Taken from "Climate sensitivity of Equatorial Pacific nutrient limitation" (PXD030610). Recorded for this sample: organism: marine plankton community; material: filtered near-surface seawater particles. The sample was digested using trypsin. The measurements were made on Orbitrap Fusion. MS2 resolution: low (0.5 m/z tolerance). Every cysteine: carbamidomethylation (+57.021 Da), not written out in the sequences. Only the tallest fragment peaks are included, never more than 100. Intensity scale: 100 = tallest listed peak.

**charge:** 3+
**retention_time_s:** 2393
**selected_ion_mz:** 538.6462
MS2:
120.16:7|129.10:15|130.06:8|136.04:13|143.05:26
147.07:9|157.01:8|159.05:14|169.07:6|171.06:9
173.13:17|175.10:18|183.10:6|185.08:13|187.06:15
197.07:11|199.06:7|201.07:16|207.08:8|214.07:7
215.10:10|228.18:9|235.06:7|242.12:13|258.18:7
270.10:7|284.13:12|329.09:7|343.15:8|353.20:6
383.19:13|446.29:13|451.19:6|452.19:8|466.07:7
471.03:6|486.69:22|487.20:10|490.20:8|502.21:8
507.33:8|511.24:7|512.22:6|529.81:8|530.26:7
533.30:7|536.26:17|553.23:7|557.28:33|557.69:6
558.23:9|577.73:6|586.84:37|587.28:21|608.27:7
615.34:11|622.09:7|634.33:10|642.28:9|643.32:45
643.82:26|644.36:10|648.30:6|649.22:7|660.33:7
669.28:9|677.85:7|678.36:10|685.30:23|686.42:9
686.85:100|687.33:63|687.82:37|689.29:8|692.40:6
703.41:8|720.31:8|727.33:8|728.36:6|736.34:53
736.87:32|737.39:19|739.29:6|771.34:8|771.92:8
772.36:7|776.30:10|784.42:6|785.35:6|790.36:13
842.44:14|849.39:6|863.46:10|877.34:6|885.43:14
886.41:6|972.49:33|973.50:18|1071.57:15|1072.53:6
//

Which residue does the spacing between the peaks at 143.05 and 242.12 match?
The difference is 99.07, which corresponds to valine (V), residue mass 99.07.

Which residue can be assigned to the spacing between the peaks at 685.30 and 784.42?
Difference 99.12, in line with valine (V) (residue mass 99.07).

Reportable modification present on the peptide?
Negative.

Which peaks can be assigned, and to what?
175.10 y1, 557.28 y5, 685.30 y6, 343.15 y6^2, 784.42 y7, 885.43 y8, 972.49 y9, 486.69 y9^2, 1071.57 y10, 536.26 y10^2, 586.84 y11^2, 643.32 y12^2, 686.85 y13^2, 736.34 y14^2, 771.92 y15^2, 143.05 b2, 242.12 b3, 642.28 b7, 529.81 b11^2, 720.31 b15^2, 214.07 a3, 634.33 b13^2 or y12-18^2, 686.42 y6 iso1, 886.41 y8 iso1, 973.50 y9 iso1, 1072.53 y10 iso1

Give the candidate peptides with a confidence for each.
1. AAVSLTVSTVKPLGDR, probability 0.99